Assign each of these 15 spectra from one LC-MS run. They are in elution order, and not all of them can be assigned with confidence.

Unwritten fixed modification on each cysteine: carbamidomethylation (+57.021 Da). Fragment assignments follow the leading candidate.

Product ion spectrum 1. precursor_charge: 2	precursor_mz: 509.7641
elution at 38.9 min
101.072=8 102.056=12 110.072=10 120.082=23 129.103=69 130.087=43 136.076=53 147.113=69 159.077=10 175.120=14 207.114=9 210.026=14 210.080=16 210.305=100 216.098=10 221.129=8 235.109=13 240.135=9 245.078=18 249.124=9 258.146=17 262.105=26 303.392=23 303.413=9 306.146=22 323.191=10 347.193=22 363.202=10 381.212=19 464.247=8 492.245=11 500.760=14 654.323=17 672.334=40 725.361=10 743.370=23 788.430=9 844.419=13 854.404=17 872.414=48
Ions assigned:
129.103 y1-H2O
147.113 y1
872.414 b8
130.087 y1-NH3
672.334 b6
743.370 b7
347.193 y3
854.404 b8-H2O
258.146 y2-H2O
654.323 b6-H2O
500.760 precursor-H2O^2+
844.419 a8
102.056 a1
725.361 b7-H2O
788.430 y7
Best hit: ETGRLDAEK
Estimated probability: 80%
Also possible: other, 20%

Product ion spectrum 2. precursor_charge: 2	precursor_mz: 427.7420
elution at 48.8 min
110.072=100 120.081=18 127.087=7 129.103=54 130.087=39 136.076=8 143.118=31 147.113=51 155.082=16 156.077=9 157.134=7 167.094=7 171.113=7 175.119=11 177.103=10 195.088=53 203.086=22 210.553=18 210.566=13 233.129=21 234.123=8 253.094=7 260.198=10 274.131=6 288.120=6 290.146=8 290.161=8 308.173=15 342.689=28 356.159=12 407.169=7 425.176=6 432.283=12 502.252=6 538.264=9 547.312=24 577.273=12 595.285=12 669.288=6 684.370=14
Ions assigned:
129.103 y1-H2O
147.113 y1
130.087 y1-NH3
595.285 b5
577.273 b5-H2O
432.283 y4
260.198 y2
136.076 imm(Y)
Best hit: KYMATIK
Estimated probability: 45%
Also possible: other, 55%

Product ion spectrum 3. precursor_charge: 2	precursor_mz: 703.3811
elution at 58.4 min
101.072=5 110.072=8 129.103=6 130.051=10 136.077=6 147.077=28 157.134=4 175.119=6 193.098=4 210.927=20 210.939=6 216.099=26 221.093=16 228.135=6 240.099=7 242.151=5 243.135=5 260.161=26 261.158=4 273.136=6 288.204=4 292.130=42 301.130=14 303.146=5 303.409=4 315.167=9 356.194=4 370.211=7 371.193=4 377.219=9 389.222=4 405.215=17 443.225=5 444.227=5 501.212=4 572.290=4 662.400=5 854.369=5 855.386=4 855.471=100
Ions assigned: no assignments
Best hit: unidentified

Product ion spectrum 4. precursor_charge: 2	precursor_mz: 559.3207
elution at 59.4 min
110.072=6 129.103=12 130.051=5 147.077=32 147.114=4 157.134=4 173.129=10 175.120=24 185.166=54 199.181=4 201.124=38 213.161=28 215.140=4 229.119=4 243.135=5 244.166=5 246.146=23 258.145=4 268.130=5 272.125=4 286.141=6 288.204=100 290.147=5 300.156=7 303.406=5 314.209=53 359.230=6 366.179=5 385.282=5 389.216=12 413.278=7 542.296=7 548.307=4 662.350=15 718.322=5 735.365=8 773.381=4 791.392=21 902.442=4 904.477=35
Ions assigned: no assignments
Best hit: none found

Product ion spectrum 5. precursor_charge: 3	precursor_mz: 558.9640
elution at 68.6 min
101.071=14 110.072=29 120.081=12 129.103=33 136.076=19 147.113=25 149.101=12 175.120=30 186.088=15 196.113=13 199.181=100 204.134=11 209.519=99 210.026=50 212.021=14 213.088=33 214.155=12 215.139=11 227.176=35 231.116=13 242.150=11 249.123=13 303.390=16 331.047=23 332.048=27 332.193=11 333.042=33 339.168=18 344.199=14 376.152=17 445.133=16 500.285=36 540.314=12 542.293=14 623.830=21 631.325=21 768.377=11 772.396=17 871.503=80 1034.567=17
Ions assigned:
199.181 a2
871.503 y7
227.176 b2
175.120 y1
623.830 y10^2+
136.076 imm(Y)
772.396 y13-H2O^2+
1034.567 y8
376.152 int(PDY)
Best hit: LLDSPDYPEDVKKR
Estimated probability: 90%
Also possible: none in contention
PTMs: none
Bond coverage: 5 of 13
Source protein: alanine transaminase (Alat, Q9VYD9)
Residues whose order the peaks leave open: D3-S4, P5-D6, P8-K13

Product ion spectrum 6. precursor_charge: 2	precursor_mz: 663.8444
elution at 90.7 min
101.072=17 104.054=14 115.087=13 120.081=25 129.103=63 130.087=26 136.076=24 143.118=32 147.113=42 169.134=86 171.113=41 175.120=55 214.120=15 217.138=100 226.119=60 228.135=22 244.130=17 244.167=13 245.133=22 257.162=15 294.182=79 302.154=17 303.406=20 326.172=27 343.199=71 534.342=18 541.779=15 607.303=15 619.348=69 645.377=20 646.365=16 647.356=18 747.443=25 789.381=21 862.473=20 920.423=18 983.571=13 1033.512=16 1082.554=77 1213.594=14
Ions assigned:
217.138 a2
294.182 y2
1082.554 y9
619.348 y5
129.103 y1-H2O
147.113 y1
326.172 int(PID)
130.087 y1-NH3
747.443 y6
120.081 imm(F)
136.076 imm(Y)
245.133 b2
862.473 y7
302.154 b3
244.130 int(DK)
1033.512 b9
607.303 y10^2+
541.779 y9^2+
1213.594 y10
104.054 imm(M)
Best hit: IMGYDKPIDFK
Estimated probability: 99%
Also possible: none in contention
PTMs: none
Bond coverage: 8 of 10
Source protein: Transmembrane protein 70 homolog, mitochondrial (Tmem70, Q95SS8)
Residues whose order the peaks leave open: P7-D9

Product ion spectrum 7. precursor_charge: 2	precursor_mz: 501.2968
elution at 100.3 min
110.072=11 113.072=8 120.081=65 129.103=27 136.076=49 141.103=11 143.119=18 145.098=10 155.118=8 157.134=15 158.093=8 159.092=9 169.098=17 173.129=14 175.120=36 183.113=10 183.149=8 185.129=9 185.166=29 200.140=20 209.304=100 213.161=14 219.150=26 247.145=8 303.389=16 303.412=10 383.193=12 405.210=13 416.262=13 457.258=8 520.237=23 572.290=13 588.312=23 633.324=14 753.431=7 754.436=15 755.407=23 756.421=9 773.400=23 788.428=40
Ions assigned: no assignments
Best hit: no reliable match

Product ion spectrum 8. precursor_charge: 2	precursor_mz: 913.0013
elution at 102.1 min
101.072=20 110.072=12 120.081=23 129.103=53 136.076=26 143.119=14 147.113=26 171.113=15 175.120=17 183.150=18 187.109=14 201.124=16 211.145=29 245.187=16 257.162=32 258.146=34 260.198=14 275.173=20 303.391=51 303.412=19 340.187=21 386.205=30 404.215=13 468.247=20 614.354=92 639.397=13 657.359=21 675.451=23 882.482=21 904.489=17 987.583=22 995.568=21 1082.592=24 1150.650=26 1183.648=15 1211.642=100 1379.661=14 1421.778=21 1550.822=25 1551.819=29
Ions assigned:
1211.642 b10
614.354 y5
129.103 y1-H2O
258.146 y2-NH3
257.162 y2-H2O
386.205 y3-H2O
211.145 int(PL)
1551.819 b13 isotope
147.113 y1
1550.822 b13
1082.592 b9
882.482 b7
340.187 int(EPL)
1421.778 b12
995.568 b8
275.173 y2
101.072 imm(Q)
468.247 int(PLEQ)
183.150 int(PL-CO)
904.489 precursor-NH3^2+
201.124 int(LS)
1183.648 a10
404.215 y3
639.397 b5
Best hit: RQQLLNELSEPLEQK
Estimated probability: 99%
Also possible: none in contention
PTMs: none
Bond coverage: 8 of 14
Source protein: Probable malonyl-CoA-acyl carrier protein transacylase, mitochondrial (beg, Q8T3L6)
Residues whose order the peaks leave open: R1-L5, N6-E7, P11-L12

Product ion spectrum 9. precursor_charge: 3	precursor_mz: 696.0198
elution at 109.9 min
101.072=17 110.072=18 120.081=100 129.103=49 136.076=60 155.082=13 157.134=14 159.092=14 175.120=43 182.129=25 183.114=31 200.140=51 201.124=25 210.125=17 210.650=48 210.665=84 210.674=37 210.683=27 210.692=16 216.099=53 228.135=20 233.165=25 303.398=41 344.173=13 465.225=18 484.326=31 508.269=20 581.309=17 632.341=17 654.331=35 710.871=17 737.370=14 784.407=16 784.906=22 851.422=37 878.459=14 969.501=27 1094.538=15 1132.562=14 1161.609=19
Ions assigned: no assignments
Best hit: no peptide assigned

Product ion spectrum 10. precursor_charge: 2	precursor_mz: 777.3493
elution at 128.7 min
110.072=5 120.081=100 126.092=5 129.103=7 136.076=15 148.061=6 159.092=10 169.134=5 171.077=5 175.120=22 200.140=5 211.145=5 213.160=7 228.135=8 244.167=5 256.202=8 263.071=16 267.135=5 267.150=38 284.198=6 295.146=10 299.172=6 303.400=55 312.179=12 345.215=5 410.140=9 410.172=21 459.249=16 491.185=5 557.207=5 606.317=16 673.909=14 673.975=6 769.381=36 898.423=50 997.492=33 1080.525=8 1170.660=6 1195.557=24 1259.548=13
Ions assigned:
120.081 imm(F)
898.423 y6
267.150 a2
769.381 y5
997.492 y7
1195.557 y9-CH4SO
175.120 y1
410.172 b3
606.317 y4
263.071 int(DM[Oxidation])
459.249 y3
136.076 imm(Y)
1259.548 y9
312.179 y2
295.146 b2
410.140 int(FDM[Oxidation])
1080.525 y8-CH4SO
557.207 b4
110.072 imm(H)
491.185 int(DM[Oxidation]VE)
Best hit: FFDM[Oxidation]VEYFFHR
Estimated probability: 99%
Also possible: none in contention
PTMs: oxidation on M4
Bond coverage: 9 of 10
Source protein: Glutamate dehydrogenase, mitochondrial (Gdh, P54385)
Residues whose order the peaks leave open: none

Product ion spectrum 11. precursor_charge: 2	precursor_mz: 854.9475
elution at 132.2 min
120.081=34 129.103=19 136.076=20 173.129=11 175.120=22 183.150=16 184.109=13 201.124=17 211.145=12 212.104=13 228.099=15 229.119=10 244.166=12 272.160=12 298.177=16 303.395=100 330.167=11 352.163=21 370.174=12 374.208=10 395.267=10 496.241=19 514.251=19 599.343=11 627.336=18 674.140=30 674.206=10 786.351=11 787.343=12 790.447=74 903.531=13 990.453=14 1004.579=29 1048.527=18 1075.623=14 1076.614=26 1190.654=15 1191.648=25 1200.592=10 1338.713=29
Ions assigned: no assignments
Best hit: no confident match

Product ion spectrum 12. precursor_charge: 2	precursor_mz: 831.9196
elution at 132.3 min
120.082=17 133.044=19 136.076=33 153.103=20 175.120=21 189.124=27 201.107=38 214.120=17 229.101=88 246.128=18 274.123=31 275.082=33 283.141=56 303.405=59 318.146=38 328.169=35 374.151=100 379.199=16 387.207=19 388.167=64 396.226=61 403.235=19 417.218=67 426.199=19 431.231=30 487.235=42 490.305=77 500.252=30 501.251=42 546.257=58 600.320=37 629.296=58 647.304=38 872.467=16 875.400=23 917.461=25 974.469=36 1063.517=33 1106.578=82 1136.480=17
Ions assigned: no assignments
Best hit: no reliable match

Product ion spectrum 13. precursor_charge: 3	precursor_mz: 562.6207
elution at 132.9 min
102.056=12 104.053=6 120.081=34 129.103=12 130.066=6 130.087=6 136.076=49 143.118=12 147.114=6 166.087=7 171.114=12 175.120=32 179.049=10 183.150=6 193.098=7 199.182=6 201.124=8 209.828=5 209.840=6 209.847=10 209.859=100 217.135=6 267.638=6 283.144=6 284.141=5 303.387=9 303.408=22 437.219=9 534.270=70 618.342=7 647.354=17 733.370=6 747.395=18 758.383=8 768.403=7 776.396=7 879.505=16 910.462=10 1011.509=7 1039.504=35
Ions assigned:
534.270 y4
136.076 imm(Y)
1039.504 b8
120.081 imm(F)
175.120 y1
747.395 b6
647.354 y5
143.118 int(LG-CO)
102.056 imm(E)
171.114 int(LG)
910.462 b7
437.219 y3
758.383 y6-H2O
776.396 y6
1011.509 a8
267.638 y4^2+
Best hit: FRSWLGYELPFDR
Estimated probability: 95%
Also possible: none in contention
PTMs: none
Bond coverage: 6 of 12
Source protein: Holocytochrome c-type synthase (Cchl, Q9VD55)
Residues whose order the peaks leave open: F1-G6, F11-D12

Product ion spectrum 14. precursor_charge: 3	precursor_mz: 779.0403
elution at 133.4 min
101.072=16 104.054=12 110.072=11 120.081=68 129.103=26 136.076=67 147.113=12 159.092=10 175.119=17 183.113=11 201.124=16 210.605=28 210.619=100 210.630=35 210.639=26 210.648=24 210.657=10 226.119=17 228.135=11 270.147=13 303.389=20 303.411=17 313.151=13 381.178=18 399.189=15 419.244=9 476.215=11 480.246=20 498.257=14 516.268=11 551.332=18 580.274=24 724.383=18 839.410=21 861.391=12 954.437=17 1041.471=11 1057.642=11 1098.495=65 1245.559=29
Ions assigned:
120.081 imm(F)
136.076 imm(Y)
1098.495 y10
1245.559 y11
839.410 y7
724.383 y6
226.119 int(PGA)
954.437 y8
175.119 y1
201.124 int(VT)
399.189 b4-H2O
498.257 b5-H2O
313.151 int(PGAS)
104.054 imm(M)
1041.471 y9
183.113 int(VT-H2O)
516.268 b5
476.215 int(PGASY)
419.244 y3
Best hit: ESVTVVPGASYFGSDDSFAMIR
Estimated probability: 90%
Also possible: none in contention
PTMs: none
Bond coverage: 9 of 21
Residues whose order the peaks leave open: E1-V5, V6-Y11, S17-A19, M20-I21

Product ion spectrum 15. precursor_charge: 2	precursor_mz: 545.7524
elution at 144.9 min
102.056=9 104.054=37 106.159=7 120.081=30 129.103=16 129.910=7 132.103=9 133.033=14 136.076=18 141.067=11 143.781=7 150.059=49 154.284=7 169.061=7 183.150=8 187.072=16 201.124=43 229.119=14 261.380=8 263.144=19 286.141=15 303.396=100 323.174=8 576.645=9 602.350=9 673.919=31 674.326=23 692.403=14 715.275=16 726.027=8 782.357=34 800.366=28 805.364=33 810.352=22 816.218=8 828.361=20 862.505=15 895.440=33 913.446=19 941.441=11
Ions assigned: no assignments
Best hit: no peptide assigned

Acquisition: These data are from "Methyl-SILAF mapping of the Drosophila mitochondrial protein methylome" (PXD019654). The sample was sourced from Drosophila melanogaster. Digested with trypsin. For these spectra the fragmentation method was HCD.